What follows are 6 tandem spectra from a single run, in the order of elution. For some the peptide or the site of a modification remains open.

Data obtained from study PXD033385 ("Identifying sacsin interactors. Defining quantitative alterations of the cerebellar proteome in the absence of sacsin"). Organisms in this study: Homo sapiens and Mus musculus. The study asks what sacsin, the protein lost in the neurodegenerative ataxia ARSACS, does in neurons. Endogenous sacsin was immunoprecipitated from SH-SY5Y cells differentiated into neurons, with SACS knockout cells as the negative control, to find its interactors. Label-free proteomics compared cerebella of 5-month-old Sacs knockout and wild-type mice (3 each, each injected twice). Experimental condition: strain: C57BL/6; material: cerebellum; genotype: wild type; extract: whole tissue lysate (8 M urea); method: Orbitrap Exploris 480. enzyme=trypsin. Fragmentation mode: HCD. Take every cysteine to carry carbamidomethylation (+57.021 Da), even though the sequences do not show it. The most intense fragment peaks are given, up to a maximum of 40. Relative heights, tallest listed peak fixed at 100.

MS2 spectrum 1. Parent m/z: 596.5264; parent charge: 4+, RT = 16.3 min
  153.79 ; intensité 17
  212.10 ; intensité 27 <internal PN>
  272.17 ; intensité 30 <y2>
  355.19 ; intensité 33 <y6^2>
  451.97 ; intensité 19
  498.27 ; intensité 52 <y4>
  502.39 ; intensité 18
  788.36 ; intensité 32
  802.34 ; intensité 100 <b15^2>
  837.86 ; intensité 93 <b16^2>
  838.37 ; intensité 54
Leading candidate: AESGQRESRAEGESEAPNPEPR 60%
Neutral mass: 2382.076 Da

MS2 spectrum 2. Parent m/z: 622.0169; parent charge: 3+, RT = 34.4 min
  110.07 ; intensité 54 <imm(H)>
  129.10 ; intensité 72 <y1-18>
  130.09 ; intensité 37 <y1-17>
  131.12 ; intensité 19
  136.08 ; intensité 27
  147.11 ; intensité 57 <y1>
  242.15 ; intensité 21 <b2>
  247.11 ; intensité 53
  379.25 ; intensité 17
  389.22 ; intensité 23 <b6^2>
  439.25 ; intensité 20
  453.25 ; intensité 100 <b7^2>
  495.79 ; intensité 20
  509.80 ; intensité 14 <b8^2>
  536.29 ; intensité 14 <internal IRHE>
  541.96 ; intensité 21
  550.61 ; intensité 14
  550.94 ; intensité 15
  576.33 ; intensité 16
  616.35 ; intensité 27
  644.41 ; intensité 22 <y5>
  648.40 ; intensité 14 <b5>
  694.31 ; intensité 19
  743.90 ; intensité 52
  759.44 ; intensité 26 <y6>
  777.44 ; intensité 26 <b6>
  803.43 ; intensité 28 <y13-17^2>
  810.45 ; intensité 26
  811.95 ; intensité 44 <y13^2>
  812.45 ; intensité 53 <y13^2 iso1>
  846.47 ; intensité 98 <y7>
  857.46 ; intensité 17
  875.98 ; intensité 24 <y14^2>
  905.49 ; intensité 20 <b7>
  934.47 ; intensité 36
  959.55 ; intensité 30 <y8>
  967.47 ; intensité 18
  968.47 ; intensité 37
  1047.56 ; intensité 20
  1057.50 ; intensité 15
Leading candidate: LQIRHEQISDLDRLK 99%
Intensity explained: 61%
Bond coverage: 9 of 14
Neutral mass: 1863.029 Da

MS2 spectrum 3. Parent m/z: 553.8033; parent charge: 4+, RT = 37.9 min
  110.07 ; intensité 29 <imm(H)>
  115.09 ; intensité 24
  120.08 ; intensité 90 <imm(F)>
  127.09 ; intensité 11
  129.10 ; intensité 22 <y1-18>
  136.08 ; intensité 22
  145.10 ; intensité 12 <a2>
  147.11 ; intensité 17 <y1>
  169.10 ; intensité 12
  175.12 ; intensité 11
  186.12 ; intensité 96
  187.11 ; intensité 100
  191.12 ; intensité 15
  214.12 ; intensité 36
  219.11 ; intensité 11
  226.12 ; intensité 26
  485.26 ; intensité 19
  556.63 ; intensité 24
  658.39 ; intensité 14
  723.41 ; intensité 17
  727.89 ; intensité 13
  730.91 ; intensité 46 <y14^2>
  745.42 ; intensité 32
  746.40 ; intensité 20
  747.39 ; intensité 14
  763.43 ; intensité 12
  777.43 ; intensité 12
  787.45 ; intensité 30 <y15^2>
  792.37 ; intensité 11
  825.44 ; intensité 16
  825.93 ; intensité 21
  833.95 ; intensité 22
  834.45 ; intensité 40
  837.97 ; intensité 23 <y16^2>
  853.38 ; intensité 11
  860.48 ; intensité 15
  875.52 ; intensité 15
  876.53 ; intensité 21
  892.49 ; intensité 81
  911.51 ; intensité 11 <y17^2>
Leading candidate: ATFAFTLGSAHTPGRPPRVTK 90%
Intensity explained: 26%
Bond coverage: 5 of 20
Neutral mass: 2211.184 Da

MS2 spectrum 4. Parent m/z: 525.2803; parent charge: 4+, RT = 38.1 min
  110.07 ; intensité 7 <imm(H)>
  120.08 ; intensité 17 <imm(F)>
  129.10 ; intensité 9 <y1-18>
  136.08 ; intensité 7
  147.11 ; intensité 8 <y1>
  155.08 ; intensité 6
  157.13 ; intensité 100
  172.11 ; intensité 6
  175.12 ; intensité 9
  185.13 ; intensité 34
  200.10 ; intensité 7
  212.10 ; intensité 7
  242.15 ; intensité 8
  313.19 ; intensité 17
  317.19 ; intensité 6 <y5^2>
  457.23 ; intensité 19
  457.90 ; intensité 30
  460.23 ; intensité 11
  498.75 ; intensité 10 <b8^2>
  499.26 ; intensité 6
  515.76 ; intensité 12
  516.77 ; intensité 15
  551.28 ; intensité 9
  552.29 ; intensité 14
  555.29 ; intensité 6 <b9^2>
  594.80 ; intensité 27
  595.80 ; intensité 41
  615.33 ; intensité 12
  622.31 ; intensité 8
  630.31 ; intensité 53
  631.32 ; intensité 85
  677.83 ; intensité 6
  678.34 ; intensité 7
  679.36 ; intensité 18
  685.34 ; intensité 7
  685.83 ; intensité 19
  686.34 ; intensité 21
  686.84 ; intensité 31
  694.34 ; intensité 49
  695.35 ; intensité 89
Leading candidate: FQCRLPGHLLENPNFKK 90%
Intensity explained: 8%
Bond coverage: 4 of 16
Neutral mass: 2097.092 Da

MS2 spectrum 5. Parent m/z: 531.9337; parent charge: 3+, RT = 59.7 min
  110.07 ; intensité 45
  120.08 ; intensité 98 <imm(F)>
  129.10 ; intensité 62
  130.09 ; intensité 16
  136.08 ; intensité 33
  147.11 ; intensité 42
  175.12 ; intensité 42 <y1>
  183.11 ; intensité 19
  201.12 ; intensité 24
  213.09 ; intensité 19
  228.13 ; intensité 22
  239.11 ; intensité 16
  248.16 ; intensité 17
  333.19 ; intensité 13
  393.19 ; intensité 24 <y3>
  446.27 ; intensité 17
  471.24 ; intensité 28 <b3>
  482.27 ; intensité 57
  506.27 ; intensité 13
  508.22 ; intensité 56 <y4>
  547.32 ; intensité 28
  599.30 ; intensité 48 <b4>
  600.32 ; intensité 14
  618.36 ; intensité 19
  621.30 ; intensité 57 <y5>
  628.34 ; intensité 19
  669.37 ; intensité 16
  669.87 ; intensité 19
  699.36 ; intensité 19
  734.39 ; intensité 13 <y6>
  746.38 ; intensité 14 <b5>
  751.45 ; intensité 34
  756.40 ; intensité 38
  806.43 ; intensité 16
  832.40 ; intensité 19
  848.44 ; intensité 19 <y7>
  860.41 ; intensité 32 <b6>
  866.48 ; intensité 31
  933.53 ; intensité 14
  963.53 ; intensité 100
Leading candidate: RWQQFNILDSMR 99%
Intensity explained: 35%
Bond coverage: 8 of 11
Neutral mass: 1592.779 Da

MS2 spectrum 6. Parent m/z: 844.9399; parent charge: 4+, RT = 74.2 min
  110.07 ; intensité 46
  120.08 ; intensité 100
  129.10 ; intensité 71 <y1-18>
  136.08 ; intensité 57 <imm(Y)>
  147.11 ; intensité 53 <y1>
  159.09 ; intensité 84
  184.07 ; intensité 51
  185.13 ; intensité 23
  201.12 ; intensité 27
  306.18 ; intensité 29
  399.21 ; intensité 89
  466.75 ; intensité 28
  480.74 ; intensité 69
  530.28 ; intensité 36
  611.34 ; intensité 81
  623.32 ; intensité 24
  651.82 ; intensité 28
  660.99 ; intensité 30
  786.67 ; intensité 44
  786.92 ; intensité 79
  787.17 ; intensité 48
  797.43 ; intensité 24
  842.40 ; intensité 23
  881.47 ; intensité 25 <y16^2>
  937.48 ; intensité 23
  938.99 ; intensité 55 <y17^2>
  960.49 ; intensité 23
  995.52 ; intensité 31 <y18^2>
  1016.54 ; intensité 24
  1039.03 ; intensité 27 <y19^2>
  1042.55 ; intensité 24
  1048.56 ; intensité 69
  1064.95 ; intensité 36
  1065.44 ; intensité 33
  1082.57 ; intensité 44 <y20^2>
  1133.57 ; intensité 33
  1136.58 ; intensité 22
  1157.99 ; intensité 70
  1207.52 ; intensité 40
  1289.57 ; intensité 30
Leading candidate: NPPVILYDEATSSLDSITEETILGAMRDVVK 60%
Neutral mass: 3375.730 Da